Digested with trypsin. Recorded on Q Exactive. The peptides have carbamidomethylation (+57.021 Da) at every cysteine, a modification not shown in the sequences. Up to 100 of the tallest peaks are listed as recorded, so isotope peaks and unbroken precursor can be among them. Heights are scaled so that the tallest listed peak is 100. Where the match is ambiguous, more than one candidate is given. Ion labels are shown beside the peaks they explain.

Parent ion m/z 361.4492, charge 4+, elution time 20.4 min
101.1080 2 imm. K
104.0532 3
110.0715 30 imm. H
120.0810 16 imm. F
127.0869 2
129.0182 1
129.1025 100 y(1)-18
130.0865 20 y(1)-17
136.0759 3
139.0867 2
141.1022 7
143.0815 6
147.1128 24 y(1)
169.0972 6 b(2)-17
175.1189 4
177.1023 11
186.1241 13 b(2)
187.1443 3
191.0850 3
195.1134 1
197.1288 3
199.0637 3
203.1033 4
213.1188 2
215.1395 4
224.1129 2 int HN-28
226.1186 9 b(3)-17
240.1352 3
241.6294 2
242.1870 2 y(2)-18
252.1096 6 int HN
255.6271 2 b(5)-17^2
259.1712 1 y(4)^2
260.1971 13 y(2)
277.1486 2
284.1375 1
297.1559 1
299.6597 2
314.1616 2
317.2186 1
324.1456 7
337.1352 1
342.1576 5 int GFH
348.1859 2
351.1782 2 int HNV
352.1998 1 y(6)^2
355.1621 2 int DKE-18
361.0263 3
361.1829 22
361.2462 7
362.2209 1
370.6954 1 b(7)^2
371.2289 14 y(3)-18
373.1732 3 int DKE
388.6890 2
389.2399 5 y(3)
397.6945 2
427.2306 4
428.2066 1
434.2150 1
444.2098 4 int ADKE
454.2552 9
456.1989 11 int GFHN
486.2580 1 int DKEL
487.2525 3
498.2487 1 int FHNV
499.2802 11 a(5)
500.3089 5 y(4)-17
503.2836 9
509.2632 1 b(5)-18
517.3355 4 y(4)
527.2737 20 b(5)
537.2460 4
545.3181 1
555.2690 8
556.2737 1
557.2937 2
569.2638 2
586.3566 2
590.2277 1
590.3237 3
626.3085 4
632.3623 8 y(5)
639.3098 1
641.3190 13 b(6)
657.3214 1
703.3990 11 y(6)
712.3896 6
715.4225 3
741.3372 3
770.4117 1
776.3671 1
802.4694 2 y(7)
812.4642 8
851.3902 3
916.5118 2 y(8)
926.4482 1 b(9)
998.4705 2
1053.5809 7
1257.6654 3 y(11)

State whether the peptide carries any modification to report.
No, nothing to report.

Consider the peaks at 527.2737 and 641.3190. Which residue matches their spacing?
The residue mass of asparagine (N) is 114.0429, which matches the gap of 114.0453.

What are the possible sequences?
GKGFHNVADKELK
Certainty: 99%

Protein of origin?
D-ribose ABC transporter substrate-binding protein (FUT82_10675, A0AAE6M819, Treponema phagedenis), residues 170 to 182; it is shared, with other genes numbering 1.

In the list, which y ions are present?
y1, y2, y3, y4, y5, y6, y7, y8 and y11.

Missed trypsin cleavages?
The enzyme failed to cut after K2 and K10, giving a count of 2.

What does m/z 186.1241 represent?
The signal at m/z 186.1241 corresponds to b(2), namely the first 2 residues (GK), charge 1+.